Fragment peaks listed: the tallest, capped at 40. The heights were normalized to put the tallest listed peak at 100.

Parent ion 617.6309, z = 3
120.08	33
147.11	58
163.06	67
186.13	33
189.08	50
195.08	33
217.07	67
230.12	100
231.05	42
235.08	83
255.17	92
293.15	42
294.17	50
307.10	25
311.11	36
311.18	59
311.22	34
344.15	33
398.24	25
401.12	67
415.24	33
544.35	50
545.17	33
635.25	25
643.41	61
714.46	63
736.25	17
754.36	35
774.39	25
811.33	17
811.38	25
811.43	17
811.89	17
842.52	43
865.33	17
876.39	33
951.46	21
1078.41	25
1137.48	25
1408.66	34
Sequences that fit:
* TQNVSAC[+305.0682]QAVANIVK - 85%
Mods: glutathionylation on C7 | Molecular formula: C74H127N23O28S2 | Calculated mass: 1849.8662 Da | Mass error: +2.5 ppm | Intensity explained: 32% | Backbone bonds with an ion: 8 of 14 | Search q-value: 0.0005 | Order not fixed by the main ion series: T1-Q2, S5-C7, A11-V14
Fragment ions:
120.08	33 ?
147.11	58 y1
163.06	67 ?
186.13	33 ?
189.08	50 ?
195.08	33 ?
217.07	67 ?
230.12	100 b2
231.05	42 ?
235.08	83 ?
255.17	92 ?
293.15	42 ?
294.17	50 ?
307.10	25 ?
311.11	36 ?
311.18	59 ?
311.22	34 ?
344.15	33 b3
398.24	25 VANI internal
401.12	67 ?
415.24	33 ?
544.35	50 y5
545.17	33 ?
635.25	25 ?
643.41	61 y6
714.46	63 y7
736.25	17 ?
754.36	35 y12^2
774.39	25 ?
811.33	17 ?
811.38	25 y13^2
811.43	17 ?
811.89	17 ?
842.52	43 y8
865.33	17 ?
876.39	33 ?
951.46	21 ?
1078.41	25 ?
1137.48	25 ?
1408.66	34 y11

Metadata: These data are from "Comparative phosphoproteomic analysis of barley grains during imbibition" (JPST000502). The study asks how after-ripening, which reduces grain dormancy, changes phosphosignaling in barley embryos during water imbibition. Freshly harvested and after-ripened half-grains were imbibed for 0, 1, 3 and 10 h, and the phosphoproteomes of the dissected embryos were compared. Recorded for this sample: organism: Hordeum vulgare; strain: Golden Promise; material: embryo; extract: phosphopeptide enrichment (HAMMOC, titania). Peptides were produced with trypsin as the protease. The peptides were measured on TripleTOF 5600.